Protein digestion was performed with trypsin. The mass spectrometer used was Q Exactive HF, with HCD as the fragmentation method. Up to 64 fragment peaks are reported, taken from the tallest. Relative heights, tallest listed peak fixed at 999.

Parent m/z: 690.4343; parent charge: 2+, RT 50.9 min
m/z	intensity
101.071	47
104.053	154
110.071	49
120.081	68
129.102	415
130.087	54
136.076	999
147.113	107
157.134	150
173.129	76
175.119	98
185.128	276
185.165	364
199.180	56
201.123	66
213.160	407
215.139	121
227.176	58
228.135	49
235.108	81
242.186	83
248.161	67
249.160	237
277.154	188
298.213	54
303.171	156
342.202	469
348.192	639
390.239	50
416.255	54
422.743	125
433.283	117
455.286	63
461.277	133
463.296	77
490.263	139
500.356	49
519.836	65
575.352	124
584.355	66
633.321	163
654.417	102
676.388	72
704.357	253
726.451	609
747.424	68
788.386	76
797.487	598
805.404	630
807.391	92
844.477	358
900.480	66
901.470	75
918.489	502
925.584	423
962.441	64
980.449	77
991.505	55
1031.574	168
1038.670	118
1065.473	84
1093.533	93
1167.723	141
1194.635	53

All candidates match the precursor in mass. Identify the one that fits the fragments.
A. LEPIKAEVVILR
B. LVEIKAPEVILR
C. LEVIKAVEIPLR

(B)
Matched b and y ions per candidate: 2 for A, 13 for B and 10 for C.

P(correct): 99%
Peak assignments: 726.45 is y(6), 797.49 is y(7), 342.20 is b(3), 925.58 is y(8), 213.16 is b(2), 185.17 is a(2), 575.35 is y(10)-H2O++, 1038.67 is y(9), 654.42 is b(6), 175.12 is y(1), 463.30 is y(8)++, 584.36 is y(10)++, 519.84 is y(9)++, 455.29 is b(4), 390.24 is y(7)-H2O++, 500.36 is y(4)